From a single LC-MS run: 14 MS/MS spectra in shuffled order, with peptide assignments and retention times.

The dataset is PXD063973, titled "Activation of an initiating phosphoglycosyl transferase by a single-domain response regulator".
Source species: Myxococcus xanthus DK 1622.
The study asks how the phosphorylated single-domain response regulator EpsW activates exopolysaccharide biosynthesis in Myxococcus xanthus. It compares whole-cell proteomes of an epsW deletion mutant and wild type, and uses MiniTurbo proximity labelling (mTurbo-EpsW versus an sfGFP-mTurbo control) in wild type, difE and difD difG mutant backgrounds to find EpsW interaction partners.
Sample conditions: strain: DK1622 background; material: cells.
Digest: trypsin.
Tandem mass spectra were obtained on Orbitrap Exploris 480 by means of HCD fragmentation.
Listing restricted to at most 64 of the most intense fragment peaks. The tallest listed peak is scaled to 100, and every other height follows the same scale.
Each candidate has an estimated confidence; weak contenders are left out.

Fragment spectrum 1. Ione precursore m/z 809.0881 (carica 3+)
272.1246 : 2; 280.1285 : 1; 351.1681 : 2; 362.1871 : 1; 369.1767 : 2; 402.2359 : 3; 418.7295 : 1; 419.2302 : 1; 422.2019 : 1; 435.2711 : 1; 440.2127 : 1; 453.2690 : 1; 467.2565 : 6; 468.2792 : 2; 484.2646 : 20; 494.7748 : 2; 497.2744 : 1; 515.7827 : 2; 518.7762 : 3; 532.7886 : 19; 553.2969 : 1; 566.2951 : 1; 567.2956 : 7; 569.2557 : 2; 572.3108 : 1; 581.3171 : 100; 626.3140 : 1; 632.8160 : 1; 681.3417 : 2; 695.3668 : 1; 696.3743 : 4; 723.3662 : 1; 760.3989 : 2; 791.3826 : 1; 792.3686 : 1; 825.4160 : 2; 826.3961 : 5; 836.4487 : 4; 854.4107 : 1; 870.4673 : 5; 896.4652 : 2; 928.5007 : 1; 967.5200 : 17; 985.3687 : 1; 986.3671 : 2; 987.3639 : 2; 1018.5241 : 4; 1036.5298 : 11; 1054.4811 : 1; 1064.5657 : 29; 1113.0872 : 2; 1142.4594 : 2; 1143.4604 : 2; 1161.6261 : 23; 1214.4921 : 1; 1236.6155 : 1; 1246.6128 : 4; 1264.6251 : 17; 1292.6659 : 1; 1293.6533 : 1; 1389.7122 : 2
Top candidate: EAPAAEKEPLPMPPPPAQTAPASK (0.99)
Matched peaks: 272.12 is int. AAE; 280.13 is b3-H2O; 351.17 is b4-H2O; 369.18 is b4; 402.24 is y4; 422.20 is b5-H2O; 440.21 is b5; 468.28 is int. KEPL; 484.26 is y10²⁺; 497.27 is int. PAAEK; 532.79 is y11²⁺; 566.30 is int. PPAQTA; 567.30 is b11²⁺; 569.26 is b6; 572.31 is y12-H2O²⁺; 581.32 is y12²⁺; 626.31 is int. PAAEKE; 632.82 is b12²⁺; 681.34 is b13²⁺; 695.37 is y14²⁺; 826.40 is b8; 870.47 is y9; 967.52 is y10; 1018.52 is b10-H2O; 1036.53 is b10; 1064.57 is y11; 1113.09 is y22²⁺; 1161.63 is y12; 1246.61 is b12-H2O; 1264.63 is b12; 1292.67 is y13; 1389.71 is y14
Retention time: 21.7 min

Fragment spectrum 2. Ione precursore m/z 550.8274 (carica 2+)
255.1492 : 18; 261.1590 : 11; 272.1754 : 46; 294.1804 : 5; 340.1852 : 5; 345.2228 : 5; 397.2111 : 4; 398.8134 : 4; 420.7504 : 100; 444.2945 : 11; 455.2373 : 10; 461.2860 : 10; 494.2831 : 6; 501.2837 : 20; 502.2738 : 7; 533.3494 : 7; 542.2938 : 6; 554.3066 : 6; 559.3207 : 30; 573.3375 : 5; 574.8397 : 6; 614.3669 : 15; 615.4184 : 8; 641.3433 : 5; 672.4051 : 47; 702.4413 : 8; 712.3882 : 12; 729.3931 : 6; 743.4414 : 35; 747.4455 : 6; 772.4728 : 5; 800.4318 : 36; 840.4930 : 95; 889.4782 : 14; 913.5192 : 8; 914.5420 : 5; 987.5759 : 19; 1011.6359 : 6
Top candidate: IFPAIDVLGR (0.99)
Matched peaks: 261.16 is b2; 345.22 is y3; 397.21 is int. PAID; 420.75 is y8²⁺; 444.29 is y4; 494.28 is y9²⁺; 542.29 is y5-NH3; 559.32 is y5; 672.41 is y6; 743.44 is y7; 840.49 is y8; 987.58 is y9
Retention time: 33.5 min

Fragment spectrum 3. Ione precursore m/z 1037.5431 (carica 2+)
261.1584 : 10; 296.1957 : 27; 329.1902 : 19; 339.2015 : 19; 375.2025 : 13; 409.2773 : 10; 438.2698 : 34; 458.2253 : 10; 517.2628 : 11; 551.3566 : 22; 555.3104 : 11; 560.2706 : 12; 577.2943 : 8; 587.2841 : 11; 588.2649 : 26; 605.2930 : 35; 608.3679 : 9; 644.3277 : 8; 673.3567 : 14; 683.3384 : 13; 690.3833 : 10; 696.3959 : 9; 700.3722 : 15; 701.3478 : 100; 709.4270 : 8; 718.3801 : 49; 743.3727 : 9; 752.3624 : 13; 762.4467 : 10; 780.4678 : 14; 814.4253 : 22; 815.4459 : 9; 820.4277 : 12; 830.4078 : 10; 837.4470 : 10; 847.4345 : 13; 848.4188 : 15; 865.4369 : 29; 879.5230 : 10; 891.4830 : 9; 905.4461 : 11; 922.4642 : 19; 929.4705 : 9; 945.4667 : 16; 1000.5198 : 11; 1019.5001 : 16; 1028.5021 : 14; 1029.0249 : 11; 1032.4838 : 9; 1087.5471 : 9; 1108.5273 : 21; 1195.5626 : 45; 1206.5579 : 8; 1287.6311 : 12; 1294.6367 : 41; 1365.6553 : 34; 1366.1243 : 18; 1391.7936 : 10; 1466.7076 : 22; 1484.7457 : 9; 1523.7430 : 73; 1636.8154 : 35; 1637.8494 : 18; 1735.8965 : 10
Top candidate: AAPVVLGTAVSYMLPSPDGTK (0.99)
Matched peaks: 296.20 is int. PVV; 339.20 is b4; 409.28 is int. PVVL; 438.27 is b5; 517.26 is y5; 551.36 is b6; 608.37 is b7; 683.34 is y13²⁺; 701.35 is y7; 709.43 is b8; 762.45 is b9-H2O; 780.47 is b9; 814.43 is y8; 879.52 is b10; 945.47 is y9; 1029.02 is precursor-NH3²⁺; 1108.53 is y10; 1195.56 is y11; 1294.64 is y12; 1365.66 is y13; 1466.71 is y14; 1523.74 is y15; 1636.82 is y16; 1735.90 is y17
Retention time: 35.5 min

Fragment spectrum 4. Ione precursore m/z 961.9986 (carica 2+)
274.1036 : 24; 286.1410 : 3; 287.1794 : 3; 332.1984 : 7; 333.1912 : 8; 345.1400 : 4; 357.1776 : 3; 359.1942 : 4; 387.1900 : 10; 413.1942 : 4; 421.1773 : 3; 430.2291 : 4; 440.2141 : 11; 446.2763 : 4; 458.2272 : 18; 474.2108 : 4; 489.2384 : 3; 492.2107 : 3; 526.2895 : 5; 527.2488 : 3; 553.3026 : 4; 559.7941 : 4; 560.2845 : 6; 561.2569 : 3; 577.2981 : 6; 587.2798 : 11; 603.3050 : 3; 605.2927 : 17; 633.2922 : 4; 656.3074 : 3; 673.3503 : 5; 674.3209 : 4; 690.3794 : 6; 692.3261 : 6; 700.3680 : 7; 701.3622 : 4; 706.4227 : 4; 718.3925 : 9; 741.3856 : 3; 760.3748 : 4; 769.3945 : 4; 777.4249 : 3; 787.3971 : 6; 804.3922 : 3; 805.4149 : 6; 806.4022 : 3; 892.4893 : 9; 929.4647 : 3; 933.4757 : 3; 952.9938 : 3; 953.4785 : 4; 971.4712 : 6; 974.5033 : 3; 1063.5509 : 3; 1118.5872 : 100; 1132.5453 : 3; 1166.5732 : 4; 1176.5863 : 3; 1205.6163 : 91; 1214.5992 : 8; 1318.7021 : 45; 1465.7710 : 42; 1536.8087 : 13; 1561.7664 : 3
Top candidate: TGDLAFLSPEGELFITGR (0.99)
Matched peaks: 274.10 is b3; 286.14 is int. GDL; 332.20 is int. LAF; 333.19 is y3; 357.18 is int. GDLA; 359.19 is a4; 387.19 is b4; 430.23 is a5; 440.21 is b5-H2O; 446.28 is y4; 458.23 is b5; 559.79 is y10²⁺; 577.30 is a6; 587.28 is b6-H2O; 603.31 is y11²⁺; 605.29 is b6; 700.37 is b7-H2O; 706.42 is y6; 787.40 is b8-H2O; 805.41 is b8; 892.49 is y8; 952.99 is precursor-H2O²⁺; 953.48 is precursor-NH3²⁺; 1118.59 is y10; 1205.62 is y11; 1318.70 is y12; 1465.77 is y13; 1536.81 is y14
Retention time: 38.2 min

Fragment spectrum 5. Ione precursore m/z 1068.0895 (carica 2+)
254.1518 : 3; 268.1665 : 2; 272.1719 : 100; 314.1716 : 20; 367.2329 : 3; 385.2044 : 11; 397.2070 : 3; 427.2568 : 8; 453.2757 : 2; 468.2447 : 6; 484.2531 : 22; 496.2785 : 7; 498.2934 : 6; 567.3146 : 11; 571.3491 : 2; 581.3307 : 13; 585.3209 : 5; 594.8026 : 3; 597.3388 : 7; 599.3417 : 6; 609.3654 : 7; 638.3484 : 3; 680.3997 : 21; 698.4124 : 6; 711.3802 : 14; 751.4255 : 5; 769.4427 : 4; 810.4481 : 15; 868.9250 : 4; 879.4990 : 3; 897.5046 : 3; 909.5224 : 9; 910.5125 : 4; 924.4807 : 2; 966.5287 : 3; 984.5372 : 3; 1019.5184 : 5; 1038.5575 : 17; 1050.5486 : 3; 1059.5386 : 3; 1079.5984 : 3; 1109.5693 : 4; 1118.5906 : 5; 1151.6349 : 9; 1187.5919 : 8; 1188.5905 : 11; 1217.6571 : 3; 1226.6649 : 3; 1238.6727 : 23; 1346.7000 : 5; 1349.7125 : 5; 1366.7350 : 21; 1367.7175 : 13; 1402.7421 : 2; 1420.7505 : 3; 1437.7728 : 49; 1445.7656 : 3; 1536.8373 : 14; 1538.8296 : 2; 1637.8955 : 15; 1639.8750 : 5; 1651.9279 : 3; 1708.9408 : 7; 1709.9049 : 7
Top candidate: IAELATVAQSIEVVNLPDPR (0.99)
Matched peaks: 272.17 is y2; 314.17 is b3; 427.26 is b4; 484.25 is y4; 498.29 is b5; 567.31 is y10-H2O²⁺; 571.35 is a6; 581.33 is b6-H2O; 597.34 is y5; 599.34 is b6; 680.40 is b7-H2O; 698.41 is b7; 711.38 is y6; 769.44 is b8; 810.45 is y7; 879.50 is b9-H2O; 897.50 is b9; 909.52 is y8; 966.53 is b10-H2O; 984.54 is b10; 1038.56 is y9; 1151.63 is y10; 1226.66 is b12; 1238.67 is y11; 1349.71 is y12-NH3; 1366.74 is y12; 1420.75 is y13-NH3; 1437.77 is y13; 1536.84 is y14; 1538.83 is b15; 1637.90 is y15; 1651.93 is b16; 1708.94 is y16
Probably mixed in: SMLSDGTVEVVC(cam)AATGLEGLK (2+, m/z 1069.03): 1019.52 is y10; 1118.59 is y11; 1217.66 is y12; 1346.70 is y13; 1445.77 is y14
Retention time: 36.2 min

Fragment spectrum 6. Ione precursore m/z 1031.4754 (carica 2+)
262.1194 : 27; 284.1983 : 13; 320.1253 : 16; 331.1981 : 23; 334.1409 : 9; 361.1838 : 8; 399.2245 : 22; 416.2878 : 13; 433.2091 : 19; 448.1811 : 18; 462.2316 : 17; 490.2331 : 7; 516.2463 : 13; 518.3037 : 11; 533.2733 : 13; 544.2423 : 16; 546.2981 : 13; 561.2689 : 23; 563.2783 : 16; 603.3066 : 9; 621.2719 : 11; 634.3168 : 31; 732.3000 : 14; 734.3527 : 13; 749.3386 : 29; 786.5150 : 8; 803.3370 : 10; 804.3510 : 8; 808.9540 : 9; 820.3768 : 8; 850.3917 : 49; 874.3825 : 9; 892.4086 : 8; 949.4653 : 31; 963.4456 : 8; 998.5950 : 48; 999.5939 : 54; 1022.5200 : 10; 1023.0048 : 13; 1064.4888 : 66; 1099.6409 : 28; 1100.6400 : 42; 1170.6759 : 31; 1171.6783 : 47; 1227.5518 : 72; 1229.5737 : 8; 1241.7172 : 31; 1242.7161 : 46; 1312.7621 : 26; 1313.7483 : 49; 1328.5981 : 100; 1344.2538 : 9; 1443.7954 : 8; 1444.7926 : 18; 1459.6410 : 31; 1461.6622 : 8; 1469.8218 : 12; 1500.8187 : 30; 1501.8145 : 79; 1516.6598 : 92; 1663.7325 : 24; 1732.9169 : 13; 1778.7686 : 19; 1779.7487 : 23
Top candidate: GILDFGMTYDVTDATTGER (0.99)
Matched peaks: 284.20 is b3; 320.13 is int. DFG; 361.18 is y3; 399.22 is b4; 433.21 is int. LDFG; 462.23 is y4; 546.30 is b5; 563.28 is y5; 634.32 is y6; 734.35 is b7; 749.34 is y7; 850.39 is y8; 949.47 is y9; 1064.49 is y10; 1227.55 is y11; 1328.60 is y12; 1459.64 is y13; 1516.66 is y14; 1663.73 is y15; 1778.77 is y16
Probably mixed in: GEFNIGMAAATPDGLTVAVVK (2+, m/z 1031.04): 334.14 is b3; 416.29 is y4; 448.18 is b4; 561.27 is b5; 786.52 is y8; 998.60 is y10; 1099.64 is y11; 1170.68 is y12; 1241.72 is y13; 1443.80 is y15; 1500.82 is y16
Retention time: 34.3 min

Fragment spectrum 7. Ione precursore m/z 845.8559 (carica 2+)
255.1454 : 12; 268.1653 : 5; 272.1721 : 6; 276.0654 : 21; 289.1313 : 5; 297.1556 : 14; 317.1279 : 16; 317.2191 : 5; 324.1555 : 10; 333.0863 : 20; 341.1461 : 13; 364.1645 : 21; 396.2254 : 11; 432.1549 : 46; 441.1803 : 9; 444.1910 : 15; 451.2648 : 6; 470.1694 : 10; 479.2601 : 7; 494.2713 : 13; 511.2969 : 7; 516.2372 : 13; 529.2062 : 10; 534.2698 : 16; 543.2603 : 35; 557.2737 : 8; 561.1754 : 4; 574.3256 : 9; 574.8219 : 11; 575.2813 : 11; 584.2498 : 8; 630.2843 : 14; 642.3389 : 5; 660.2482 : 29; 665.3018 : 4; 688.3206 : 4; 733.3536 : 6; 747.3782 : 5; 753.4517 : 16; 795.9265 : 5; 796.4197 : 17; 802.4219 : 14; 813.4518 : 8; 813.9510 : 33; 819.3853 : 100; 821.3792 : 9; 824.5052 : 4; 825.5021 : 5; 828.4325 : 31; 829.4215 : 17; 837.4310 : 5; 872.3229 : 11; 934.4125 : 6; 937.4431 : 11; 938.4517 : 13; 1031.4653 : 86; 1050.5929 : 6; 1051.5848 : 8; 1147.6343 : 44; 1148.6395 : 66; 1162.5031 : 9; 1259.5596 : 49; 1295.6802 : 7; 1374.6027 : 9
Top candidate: VGC(cam)DPMPDPGMGIC(cam)GK (0.99)
Matched peaks: 276.07 is int. C(cam)D; 289.13 is a3; 317.13 is b3; 333.09 is int. GC(cam)D; 364.16 is y3; 432.15 is b4; 441.18 is int. DPMP; 516.24 is y10²⁺; 529.21 is b5; 534.27 is y5; 630.28 is y12²⁺; 660.25 is b6; 819.39 is y8; 872.32 is b8; 934.41 is y9; 1031.47 is y10; 1162.50 is y11; 1259.56 is y12
Probably mixed in: VPAQM(ox)PPEAPPELVAK (2+, m/z 845.44): 268.17 is b3; 317.22 is y3; 396.23 is b4; 543.26 is b5; 753.45 is y7; 937.44 is b9; 1147.63 is y11
Retention time: 23.0 min

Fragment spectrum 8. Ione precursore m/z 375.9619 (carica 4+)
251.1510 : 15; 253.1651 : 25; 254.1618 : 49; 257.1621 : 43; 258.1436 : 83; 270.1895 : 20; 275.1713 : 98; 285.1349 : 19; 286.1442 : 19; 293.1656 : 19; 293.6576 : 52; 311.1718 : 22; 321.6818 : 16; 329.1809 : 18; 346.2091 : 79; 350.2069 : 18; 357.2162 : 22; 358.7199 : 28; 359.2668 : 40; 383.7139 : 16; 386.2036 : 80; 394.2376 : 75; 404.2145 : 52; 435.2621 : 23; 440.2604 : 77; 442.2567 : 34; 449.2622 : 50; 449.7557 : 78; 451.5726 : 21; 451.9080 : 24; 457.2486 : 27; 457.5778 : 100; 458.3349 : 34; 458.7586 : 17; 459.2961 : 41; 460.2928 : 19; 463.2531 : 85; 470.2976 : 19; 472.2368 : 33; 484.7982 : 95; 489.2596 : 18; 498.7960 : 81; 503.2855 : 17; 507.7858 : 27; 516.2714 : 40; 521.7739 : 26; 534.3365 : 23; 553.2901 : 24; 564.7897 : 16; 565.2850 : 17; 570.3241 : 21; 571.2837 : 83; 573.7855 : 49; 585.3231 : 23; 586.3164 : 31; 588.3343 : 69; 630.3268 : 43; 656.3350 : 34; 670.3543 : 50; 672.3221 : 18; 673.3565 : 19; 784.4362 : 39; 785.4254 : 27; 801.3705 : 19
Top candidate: LKLDDEAKELAQK (0.99)
Matched peaks: 257.16 is y2-H2O; 258.14 is y2-NH3; 275.17 is y2; 293.17 is b5²⁺; 329.18 is y3-NH3; 346.21 is y3; 350.21 is y6-NH3²⁺; 357.22 is int. KLD; 358.72 is y6²⁺; 394.24 is y7²⁺; 449.76 is y8-H2O²⁺; 457.25 is b8²⁺; 458.76 is y8²⁺; 459.30 is y4; 463.25 is y12³⁺; 470.30 is b4; 472.24 is int. KLDD; 516.27 is y9²⁺; 521.77 is b9²⁺; 570.32 is y5-H2O; 573.79 is y10²⁺; 585.32 is b5; 588.33 is y5; 630.33 is y11²⁺
Retention time: 17.8 min

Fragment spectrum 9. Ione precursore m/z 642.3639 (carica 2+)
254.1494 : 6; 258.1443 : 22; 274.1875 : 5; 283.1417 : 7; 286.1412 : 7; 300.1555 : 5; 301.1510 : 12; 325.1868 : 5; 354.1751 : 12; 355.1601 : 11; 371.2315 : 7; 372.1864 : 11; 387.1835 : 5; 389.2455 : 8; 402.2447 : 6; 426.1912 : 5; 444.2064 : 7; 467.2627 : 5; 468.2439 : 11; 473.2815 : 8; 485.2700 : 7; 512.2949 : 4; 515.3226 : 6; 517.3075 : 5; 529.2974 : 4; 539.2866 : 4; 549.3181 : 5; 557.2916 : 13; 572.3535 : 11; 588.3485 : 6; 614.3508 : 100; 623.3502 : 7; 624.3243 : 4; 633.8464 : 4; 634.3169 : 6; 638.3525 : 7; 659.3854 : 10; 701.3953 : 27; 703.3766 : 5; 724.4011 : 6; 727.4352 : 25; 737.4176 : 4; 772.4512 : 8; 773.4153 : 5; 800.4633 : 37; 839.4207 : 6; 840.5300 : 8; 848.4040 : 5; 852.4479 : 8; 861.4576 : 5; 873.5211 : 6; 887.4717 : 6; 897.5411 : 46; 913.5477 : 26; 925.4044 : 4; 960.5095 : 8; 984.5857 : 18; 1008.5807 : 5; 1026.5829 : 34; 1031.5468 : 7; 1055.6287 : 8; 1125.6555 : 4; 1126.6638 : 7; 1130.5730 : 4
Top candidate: SAVEGLIPQELK (0.99)
Matched peaks: 258.14 is b3; 286.14 is int. VEG; 300.16 is int. AVE; 355.16 is int. PQE; 371.23 is y3-H2O; 387.18 is b4; 389.25 is y3; 426.19 is b5-H2O; 444.21 is b5; 468.24 is int. IPQE; 517.31 is y4; 529.30 is a6; 539.29 is b6-H2O; 557.29 is b6; 614.35 is y5; 633.85 is precursor-NH3²⁺; 727.44 is y6; 840.53 is y7; 897.54 is y8; 1008.58 is y9-H2O; 1026.58 is y9; 1125.66 is y10
Probably mixed in: SAAAALVEVAVQR (2+, m/z 642.87): 301.15 is b4; 372.19 is b5; 402.24 is y3; 473.28 is y4; 485.27 is b6; 572.35 is y5; 701.40 is y6; 800.46 is y7; 913.55 is y8; 984.59 is y9; 1126.66 is y11
Retention time: 27.5 min

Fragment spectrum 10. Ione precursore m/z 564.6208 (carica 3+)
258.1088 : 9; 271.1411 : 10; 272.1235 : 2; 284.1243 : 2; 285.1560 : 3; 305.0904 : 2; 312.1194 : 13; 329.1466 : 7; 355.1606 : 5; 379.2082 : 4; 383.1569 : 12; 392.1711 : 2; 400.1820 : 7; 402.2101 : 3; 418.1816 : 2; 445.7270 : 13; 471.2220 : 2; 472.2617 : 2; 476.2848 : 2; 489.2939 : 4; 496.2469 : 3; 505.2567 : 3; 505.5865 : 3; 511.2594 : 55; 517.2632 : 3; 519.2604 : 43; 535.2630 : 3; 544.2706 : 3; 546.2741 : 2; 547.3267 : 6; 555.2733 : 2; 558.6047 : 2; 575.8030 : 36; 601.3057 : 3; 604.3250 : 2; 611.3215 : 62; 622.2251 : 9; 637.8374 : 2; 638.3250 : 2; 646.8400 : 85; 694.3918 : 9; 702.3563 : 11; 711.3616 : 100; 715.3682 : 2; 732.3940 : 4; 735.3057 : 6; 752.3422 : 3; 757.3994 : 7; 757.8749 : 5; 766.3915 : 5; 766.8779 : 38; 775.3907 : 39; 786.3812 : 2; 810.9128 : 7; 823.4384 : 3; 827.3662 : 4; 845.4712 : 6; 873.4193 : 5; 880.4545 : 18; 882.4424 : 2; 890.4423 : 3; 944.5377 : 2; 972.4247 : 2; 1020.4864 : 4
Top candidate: AAQEAALFSNAETGRR (0.99)
Matched peaks: 258.11 is int. QE; 271.14 is b3; 272.12 is int. EAA; 329.15 is int. AQE; 383.16 is b4-NH3; 400.18 is b4; 402.21 is y7²⁺; 445.73 is y8²⁺; 471.22 is b5; 472.26 is y4-NH3; 489.29 is y4; 517.26 is y14³⁺; 519.26 is y9²⁺; 575.80 is y10²⁺; 601.31 is y5-NH3; 611.32 is y11²⁺; 637.84 is y12-H2O²⁺; 646.84 is y12²⁺; 702.36 is y13-H2O²⁺; 711.36 is y13²⁺; 766.39 is y14-H2O²⁺; 766.88 is y14-NH3²⁺; 775.39 is y14²⁺; 786.38 is y7-NH3; 810.91 is y15²⁺; 873.42 is y8-NH3; 890.44 is y8; 1020.49 is y9-NH3
Probably mixed in: ANVLQESQLK (2+, m/z 565.31): 285.16 is b3; 732.39 is y6; 845.47 is y7; 944.54 is y8
Retention time: 18.1 min

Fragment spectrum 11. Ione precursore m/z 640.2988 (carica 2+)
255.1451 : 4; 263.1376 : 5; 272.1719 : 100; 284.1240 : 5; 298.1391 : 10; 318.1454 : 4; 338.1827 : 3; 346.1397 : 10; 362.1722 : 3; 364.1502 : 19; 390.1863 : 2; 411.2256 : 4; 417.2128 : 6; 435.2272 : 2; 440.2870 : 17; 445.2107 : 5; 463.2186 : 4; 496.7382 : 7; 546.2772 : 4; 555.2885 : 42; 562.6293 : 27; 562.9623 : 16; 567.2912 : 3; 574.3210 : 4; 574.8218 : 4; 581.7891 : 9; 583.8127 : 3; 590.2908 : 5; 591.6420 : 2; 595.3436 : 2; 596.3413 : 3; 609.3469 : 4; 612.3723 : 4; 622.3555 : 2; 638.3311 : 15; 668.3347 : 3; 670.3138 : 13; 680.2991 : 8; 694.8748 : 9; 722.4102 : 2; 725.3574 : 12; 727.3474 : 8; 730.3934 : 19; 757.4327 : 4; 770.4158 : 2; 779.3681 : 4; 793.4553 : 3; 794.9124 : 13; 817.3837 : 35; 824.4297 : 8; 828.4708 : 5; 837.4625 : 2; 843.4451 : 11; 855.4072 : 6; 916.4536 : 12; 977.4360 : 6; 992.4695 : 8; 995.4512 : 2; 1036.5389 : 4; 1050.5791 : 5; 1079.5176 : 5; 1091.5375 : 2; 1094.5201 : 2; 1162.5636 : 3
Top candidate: EAYVFDPADPR (0.99)
Matched peaks: 255.15 is y2-NH3; 263.14 is int. YV; 272.17 is y2; 284.12 is int. DPA; 346.14 is b3-H2O; 362.17 is int. VFD; 364.15 is b3; 435.23 is a4; 445.21 is b4-H2O; 463.22 is b4; 555.29 is y5; 670.31 is y6; 817.38 is y7; 916.45 is y8; 1079.52 is y9
Retention time: 23.2 min

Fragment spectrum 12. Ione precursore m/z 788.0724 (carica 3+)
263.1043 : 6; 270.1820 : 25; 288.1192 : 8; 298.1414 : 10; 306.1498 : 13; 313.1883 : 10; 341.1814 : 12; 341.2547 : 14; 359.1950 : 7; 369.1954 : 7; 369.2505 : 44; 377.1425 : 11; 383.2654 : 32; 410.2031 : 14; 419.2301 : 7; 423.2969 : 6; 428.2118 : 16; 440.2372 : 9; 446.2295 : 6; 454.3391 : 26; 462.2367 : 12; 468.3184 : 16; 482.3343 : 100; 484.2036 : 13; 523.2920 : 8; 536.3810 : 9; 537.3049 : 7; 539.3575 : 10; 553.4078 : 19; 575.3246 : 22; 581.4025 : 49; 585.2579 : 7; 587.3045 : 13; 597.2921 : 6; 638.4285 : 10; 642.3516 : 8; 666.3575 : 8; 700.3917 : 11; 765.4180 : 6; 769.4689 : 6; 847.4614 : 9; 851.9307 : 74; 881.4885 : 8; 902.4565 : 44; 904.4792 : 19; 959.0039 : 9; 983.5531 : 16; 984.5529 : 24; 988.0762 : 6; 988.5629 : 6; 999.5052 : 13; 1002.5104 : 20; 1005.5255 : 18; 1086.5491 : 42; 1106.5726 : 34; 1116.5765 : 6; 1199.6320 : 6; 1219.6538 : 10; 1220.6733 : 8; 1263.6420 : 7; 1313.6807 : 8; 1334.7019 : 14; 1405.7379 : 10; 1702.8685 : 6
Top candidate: SGTLSITPAEADITTGFLFAGHR (0.99)
Matched peaks: 298.14 is int. PAE; 341.18 is b4-H2O; 359.20 is b4; 369.20 is y3; 419.23 is int. TGFL; 428.21 is b5-H2O; 440.24 is y4; 446.23 is b5; 484.20 is int. PAEAD; 587.30 is y5; 597.29 is int. PAEADI; 642.35 is b7-H2O; 700.39 is y6; 847.46 is y7; 851.93 is y16²⁺; 902.46 is y17²⁺; 904.48 is y8; 959.00 is y18²⁺; 1002.51 is y19²⁺; 1005.53 is y9; 1106.57 is y10; 1219.65 is y11; 1334.70 is y12; 1405.74 is y13; 1702.87 is y16
Probably mixed in: FDGGISSFVEYLNK (2+, m/z 788.38): 263.10 is b2; 537.30 is y4; 765.42 is y6; 1086.55 is y9; 1199.63 is y10; 1313.68 is y12
Retention time: 35.7 min

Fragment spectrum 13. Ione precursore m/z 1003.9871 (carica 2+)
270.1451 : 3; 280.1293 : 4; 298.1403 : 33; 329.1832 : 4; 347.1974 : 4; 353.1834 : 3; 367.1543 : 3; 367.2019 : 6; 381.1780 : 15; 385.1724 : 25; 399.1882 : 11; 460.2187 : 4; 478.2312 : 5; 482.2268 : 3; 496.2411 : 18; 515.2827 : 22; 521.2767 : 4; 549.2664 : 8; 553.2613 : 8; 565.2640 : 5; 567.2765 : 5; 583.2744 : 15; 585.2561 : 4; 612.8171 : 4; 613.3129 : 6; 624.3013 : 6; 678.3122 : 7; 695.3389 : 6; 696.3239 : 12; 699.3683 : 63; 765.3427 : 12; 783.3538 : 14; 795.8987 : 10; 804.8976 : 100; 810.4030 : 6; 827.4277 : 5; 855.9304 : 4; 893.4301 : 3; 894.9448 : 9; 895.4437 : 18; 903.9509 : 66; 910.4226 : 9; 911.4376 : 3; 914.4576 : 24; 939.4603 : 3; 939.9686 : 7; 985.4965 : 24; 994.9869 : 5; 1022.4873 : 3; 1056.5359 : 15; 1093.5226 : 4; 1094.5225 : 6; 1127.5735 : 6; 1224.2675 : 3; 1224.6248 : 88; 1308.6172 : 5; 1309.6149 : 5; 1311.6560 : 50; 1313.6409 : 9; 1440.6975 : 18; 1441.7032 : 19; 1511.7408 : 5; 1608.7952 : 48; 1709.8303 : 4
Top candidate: EAPTPAESPAAASQPSPAEAK (0.99)
Matched peaks: 270.15 is a3; 280.13 is b3-H2O; 298.14 is b3; 329.18 is y3-H2O; 347.20 is y3; 353.18 is int. PSPA; 381.18 is b4-H2O; 385.17 is int. PAES; 399.19 is b4; 478.23 is b5-H2O; 482.23 is int. PAESP; 496.24 is b5; 515.28 is y5; 549.27 is b6-H2O; 553.26 is int. PAESPA; 567.28 is b6; 583.27 is int. PTPAES; 612.82 is y13²⁺; 613.31 is y13²⁺ iso1; 678.31 is b7-H2O; 696.32 is b7; 699.37 is y7; 765.34 is b8-H2O; 783.35 is b8; 795.90 is y17-H2O²⁺; 804.90 is y17²⁺; 810.40 is y8-NH3; 827.43 is y8; 894.94 is y19-H2O²⁺; 895.44 is y19-NH3²⁺; 903.95 is y19²⁺; 914.46 is y9; 939.46 is y20²⁺; 939.97 is y20²⁺ iso1; 985.50 is y10; 994.99 is precursor-H2O²⁺; 1022.49 is b11; 1056.54 is y11; 1093.52 is b12; 1127.57 is y12; 1224.62 is y13; 1308.62 is b14; 1309.61 is b14 iso1; 1311.66 is y14; 1440.70 is y15; 1441.70 is y15 iso1; 1511.74 is y16; 1608.80 is y17; 1709.83 is y18
Retention time: 14.4 min

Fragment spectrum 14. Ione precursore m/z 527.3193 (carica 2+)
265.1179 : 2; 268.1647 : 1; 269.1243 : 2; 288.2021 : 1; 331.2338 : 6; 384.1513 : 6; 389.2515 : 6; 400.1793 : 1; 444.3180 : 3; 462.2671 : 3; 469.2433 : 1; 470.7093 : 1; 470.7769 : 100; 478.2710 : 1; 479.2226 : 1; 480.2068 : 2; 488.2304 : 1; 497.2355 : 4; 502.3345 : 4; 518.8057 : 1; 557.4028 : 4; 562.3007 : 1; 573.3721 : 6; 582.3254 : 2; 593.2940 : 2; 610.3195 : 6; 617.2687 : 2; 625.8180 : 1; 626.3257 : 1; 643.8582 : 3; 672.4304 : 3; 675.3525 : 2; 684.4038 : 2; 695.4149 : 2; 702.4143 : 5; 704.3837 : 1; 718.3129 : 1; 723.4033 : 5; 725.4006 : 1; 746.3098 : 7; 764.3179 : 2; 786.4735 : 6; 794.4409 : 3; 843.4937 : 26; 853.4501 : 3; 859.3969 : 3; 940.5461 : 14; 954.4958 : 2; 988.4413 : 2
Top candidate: LPGNDIILAK (0.99)
Matched peaks: 268.16 is b3; 269.12 is int. PGN; 331.23 is y3; 384.15 is int. PGND; 444.32 is y4; 462.27 is y9-NH3²⁺; 469.24 is a5; 470.78 is y9²⁺; 479.22 is b5-H2O; 480.21 is b5-NH3; 497.24 is b5; 518.81 is precursor-NH3²⁺; 557.40 is y5; 582.33 is a6; 593.29 is b6-NH3; 610.32 is b6; 672.43 is y6; 723.40 is b7; 786.47 is y7; 843.49 is y8; 940.55 is y9
Probably mixed in: EYGREEIEAITLR (3+, m/z 526.94): 288.20 is y2; 389.25 is y3; 502.33 is y4; 573.37 is y5; 702.41 is y6; 764.32 is b6
Retention time: 23.7 min